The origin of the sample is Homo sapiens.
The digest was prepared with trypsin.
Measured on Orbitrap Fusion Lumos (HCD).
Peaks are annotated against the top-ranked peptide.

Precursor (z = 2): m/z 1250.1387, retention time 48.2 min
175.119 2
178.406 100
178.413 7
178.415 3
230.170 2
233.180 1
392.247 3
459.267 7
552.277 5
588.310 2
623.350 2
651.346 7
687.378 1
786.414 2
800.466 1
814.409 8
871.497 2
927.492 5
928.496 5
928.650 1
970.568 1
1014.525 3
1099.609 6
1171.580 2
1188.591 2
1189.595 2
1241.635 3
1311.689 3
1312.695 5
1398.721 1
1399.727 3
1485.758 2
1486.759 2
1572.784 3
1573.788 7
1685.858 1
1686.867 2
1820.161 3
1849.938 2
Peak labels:
* 175.12 = y1 +R
* 459.27 = y4 +GVQ
* 588.31 = y5 +E
* 687.38 = y6 +V
* 800.47 = y7 +L
* 871.50 = y8 +A
* 970.57 = y9 +V
* 1099.61 = y10 +E
* 1311.69 = y12 +PD
* 1398.72 = y13 +S
* 1485.76 = y14 +S
* 1572.78 = y15 +S
* 1685.86 = y16 +I
* 392.25 = b1 +[TMTpro]-S
* 552.28 = b2 +C[Carbamidomethyl]
* 651.35 = b3 +V
* 814.41 = b4 +Y
* 927.49 = b5 +I
* 1014.53 = b6 +S
* 1188.59 = b8 +SS
* 623.35 = a3
* 786.41 = a4
* 1241.64 = parent-NH3^2
* 928.50 = b5 13C
* 1189.60 = b8 13C
* 1486.76 = y14 13C
* 1686.87 = y16 13C
Proposed peptides:
1. [TMTpro]-SC[Carbamidomethyl]VYISSSPDEVALVEGVQR [confident, 99%]
Modified residues: a TMTpro tag on the N-terminus and carbamidomethylation on C2; Monoisotopic mass: 2498.2647 Da; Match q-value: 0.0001; Protein match: Phospholipid-transporting ATPase IH (ATP11A, P98196); Position in protein: 501-520; Species: Homo sapiens; Precursor neutral mass: 2498.263 Da